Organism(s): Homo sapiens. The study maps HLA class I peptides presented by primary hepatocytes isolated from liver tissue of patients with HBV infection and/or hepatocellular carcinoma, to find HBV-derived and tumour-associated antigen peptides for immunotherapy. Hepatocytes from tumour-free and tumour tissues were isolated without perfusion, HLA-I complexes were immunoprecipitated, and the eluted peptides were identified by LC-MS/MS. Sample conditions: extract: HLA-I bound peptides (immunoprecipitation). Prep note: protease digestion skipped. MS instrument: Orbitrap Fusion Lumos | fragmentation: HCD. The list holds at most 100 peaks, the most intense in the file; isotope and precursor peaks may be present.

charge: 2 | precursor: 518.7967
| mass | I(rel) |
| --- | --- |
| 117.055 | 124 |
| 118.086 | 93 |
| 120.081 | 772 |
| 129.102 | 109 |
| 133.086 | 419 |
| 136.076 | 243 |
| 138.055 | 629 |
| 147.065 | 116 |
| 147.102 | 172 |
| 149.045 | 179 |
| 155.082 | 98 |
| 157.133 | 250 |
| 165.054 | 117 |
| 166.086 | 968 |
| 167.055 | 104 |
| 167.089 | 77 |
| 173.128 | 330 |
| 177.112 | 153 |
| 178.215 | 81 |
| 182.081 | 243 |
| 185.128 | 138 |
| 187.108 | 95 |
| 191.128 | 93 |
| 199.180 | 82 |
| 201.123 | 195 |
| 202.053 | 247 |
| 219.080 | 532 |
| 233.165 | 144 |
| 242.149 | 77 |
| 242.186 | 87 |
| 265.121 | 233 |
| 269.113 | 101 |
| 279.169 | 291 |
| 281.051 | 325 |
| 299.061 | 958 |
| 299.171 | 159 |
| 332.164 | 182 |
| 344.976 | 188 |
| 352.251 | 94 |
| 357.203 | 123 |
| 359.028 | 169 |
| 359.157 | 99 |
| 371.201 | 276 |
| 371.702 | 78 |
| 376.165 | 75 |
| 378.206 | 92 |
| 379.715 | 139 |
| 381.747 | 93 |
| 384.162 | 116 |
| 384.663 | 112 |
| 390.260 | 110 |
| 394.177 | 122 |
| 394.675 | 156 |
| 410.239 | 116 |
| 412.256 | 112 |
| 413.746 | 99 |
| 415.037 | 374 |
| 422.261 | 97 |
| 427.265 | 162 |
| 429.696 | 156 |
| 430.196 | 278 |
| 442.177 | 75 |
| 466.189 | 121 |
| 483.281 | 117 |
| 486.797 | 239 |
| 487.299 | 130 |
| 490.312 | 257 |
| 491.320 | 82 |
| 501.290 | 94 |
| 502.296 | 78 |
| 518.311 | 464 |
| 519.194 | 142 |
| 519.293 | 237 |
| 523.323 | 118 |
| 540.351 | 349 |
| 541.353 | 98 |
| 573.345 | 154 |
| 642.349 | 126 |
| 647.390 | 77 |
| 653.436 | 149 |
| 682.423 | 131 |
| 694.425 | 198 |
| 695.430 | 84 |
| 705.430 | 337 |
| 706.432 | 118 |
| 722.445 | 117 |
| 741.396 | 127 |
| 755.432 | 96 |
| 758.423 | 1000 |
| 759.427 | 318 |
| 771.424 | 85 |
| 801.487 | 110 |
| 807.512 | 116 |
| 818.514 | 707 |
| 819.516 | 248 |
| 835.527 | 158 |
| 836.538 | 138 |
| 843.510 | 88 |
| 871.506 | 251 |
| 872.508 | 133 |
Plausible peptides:
  AM[Oxidation]IKIGQLF (0.99)
Modified residues: oxidation on M2; Molecular formula: C48H81N11O12S; Calculated monoisotopic mass: 1035.5787 Da; Precursor mass error: +0.2 ppm; Matched intensity: 41%; Protein match: Platelet glycoprotein V (GP5, P40197); Location: 542-550; Species: Homo sapiens; Order not fixed by the main ion series: K4-I5, G6-Q7
Peak identities:
immonium F 120.081
b2-CH4SO 155.082
y1 166.086
y1 iso1 167.089
b2 219.080
y2 279.169
internal-IGQ 299.171
b3 332.164
b7-NH3++ 371.201
b7-NH3++ iso1 371.702
b7++ 379.715
internal-IGQL 412.256
internal-KIGQ 427.265
y8++ 483.281
precursor-CH4SO++ 486.797
precursor-CH4SO++ iso1 487.299
b5 573.345
b7-CH4SO 694.425
b7-CH4SO iso1 695.430
y6 705.430
y6 iso1 706.432
b7-NH3 741.396
b7 758.423
b7 iso1 759.427
y7-NH3 801.487
b8-CH4SO 807.512
y7 818.514
y7 iso1 819.516
a8 843.510
b8 871.506
b8 iso1 872.508